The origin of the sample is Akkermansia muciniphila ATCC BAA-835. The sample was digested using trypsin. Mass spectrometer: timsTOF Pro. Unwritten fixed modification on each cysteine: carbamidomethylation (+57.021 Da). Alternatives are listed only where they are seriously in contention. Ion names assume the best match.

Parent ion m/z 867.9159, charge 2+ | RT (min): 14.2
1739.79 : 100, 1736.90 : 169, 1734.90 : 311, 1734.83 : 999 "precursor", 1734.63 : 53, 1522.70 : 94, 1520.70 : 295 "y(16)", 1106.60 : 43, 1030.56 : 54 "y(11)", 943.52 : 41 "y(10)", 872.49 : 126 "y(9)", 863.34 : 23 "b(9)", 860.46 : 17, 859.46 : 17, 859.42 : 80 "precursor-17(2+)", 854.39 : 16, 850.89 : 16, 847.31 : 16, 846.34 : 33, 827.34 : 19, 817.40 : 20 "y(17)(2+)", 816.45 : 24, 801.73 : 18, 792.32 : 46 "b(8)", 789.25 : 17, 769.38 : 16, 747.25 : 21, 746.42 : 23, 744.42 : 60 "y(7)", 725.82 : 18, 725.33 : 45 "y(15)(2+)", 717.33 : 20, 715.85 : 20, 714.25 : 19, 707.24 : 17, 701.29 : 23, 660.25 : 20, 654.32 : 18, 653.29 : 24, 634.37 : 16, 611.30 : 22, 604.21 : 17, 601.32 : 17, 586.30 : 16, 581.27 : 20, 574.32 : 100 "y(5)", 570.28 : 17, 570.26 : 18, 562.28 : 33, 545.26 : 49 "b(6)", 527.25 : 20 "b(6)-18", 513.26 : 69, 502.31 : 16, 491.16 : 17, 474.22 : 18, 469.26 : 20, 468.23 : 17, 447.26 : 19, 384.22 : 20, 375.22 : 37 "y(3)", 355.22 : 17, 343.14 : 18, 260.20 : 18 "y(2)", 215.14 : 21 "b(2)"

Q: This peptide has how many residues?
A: 18 residues long.

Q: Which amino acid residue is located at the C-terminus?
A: K = lysine.

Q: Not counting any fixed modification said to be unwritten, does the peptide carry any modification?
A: No, nothing to report.

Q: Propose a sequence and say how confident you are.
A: TIAGSDCSAGAGLQADLK
Certainty: 99%